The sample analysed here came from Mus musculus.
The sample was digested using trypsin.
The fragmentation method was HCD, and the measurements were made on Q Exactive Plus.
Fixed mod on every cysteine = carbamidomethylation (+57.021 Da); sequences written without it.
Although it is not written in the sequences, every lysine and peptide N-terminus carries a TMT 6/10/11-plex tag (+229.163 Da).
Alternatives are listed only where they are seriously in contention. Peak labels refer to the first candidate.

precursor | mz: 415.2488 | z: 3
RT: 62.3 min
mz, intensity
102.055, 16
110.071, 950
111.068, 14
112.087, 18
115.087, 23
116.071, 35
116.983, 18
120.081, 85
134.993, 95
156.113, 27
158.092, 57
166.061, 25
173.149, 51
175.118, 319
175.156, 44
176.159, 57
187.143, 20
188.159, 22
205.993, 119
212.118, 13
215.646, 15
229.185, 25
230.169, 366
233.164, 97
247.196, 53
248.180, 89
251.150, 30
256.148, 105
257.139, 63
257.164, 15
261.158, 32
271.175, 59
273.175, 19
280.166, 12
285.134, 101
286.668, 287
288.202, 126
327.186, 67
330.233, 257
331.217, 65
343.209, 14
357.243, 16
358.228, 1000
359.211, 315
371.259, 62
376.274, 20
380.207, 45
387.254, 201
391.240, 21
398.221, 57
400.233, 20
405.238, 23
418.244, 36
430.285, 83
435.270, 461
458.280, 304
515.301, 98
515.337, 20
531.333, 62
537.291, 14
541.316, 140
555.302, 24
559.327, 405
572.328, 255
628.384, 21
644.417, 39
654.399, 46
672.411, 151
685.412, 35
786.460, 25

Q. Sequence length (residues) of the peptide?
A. Its length is 8 residues.

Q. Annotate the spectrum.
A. {"immonium E": 102.055, "immonium H": 110.071, "immonium R-NH3": 112.087, "immonium F": 120.081, "y1-NH3": 158.092, "y1": 175.118, "whole tag": 230.169, "FL-CO internal": 233.164, "LH internal": 251.150, "HF-CO internal": 257.139, "FL internal": 261.158, "y2-NH3": 271.175, "HF internal": 285.134, "y4++": 286.668, "y2": 288.202, "a1": 331.217, "y5++": 343.209, "b1": 359.211, "b5++": 405.238, "y3-NH3": 418.244, "a2": 430.285, "y3": 435.270, "b2": 458.280, "a3": 531.333, "b3-H2O": 541.316, "y4-NH3": 555.302, "b3": 559.327, "y4": 572.328, "a4": 644.417, "b4-H2O": 654.399, "b4": 672.411, "y5": 685.412, "y6": 786.460}

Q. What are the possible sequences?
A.
1. EVTLHFLR - high, 99%

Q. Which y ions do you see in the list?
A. y1, y2, y3, y4, y5 and y6.

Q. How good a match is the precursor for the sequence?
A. Calc. m/z 415.2502, error -3.4 ppm.

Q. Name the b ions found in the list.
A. b1, b2, b3, b4 and b5.

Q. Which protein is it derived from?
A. Tyrosine-protein phosphatase non-receptor type 7 (Ptpn7, Q8BUM3), residues 69 to 76.